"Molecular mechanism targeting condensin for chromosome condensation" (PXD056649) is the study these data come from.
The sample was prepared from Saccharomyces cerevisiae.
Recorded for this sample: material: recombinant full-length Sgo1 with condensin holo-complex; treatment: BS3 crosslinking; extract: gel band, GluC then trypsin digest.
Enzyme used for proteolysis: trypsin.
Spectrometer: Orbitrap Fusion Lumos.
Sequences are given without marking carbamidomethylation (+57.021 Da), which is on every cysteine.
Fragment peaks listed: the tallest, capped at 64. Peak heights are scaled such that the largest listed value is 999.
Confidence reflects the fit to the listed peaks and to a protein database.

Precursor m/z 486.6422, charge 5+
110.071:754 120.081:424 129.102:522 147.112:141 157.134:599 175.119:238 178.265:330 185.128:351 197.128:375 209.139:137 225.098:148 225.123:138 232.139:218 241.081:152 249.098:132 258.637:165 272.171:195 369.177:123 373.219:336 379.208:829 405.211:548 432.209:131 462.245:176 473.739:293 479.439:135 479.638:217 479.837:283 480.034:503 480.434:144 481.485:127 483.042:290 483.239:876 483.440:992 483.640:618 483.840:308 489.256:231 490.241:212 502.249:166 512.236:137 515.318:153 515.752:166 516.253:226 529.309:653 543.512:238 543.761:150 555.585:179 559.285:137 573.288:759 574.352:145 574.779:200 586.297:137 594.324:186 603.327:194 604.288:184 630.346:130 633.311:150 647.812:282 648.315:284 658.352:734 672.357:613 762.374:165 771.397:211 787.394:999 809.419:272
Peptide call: QLQHLKEEEFNSHHVGHFGR (90%)
Modifications: none
Formula: C107H157N35O31
Error: -1.6 ppm
Intensity explained: 49%
Protein match: Cap-associated protein CAF20 (CAF20, P12962)
Measured neutral mass: 2428.175 Da
Explained peaks:
ion	m/z
y1	175.12
y2	232.14
y3	379.21
y4^2	258.64
y5	573.29
y6	672.36
y7	809.42
y7^2	405.21
y8^2	473.74
y11^2	647.81
y11^3	432.21
b2-NH3	225.12
b4-H2O	489.26
b4-NH3	490.24
b5-NH3	603.33
b9-H2O^2	559.29
b10-NH3^2	633.31
prec-H2O^5	483.04
prec-NH3^5	483.24
imm H	110.07
imm F	120.08
prec-NH3^5 iso1	483.44
prec-NH3^5 iso2	483.64
prec-NH3^5 iso3	483.84
y11^2 iso1	648.32